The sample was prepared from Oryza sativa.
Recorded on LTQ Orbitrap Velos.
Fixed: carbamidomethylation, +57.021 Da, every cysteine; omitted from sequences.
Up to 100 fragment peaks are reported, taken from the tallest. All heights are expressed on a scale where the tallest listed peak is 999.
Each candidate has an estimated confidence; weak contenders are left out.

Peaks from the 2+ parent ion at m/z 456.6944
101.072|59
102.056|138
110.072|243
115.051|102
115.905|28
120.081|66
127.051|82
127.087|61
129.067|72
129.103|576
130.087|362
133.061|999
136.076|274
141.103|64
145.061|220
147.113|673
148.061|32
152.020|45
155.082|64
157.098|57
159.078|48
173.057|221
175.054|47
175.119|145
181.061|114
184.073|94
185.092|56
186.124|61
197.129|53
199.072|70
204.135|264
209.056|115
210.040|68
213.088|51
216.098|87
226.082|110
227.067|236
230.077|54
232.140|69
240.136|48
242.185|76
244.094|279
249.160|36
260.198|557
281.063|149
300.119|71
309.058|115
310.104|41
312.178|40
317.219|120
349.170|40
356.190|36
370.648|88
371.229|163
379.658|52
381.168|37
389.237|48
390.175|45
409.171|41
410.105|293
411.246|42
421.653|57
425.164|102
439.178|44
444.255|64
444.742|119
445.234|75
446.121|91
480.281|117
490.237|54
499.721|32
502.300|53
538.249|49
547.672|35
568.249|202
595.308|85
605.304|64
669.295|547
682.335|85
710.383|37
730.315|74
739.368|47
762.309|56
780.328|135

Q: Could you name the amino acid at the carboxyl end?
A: It is lysine (K).

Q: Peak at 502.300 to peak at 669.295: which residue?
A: The observed gap, 166.995, agrees with the residue mass of serine (S) with phosphorylation, 166.998.

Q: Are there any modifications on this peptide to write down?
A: Yes, record phosphorylation on S3.

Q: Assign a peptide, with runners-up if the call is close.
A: NES[+79.9663]GAGIGK (99%)

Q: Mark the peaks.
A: 102.056 imm. E | 129.103 y1-H2O | 130.087 y1-NH3 | 147.113 y1 | 186.124 y2-H2O | 204.135 y2 | 216.098 a2 | 226.082 b2-H2O | 227.067 b2-NH3 | 244.094 b2 | 317.219 y3 | 502.300 y6 | 669.295 y7 | 780.328 y8-H2O

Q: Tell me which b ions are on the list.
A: b2.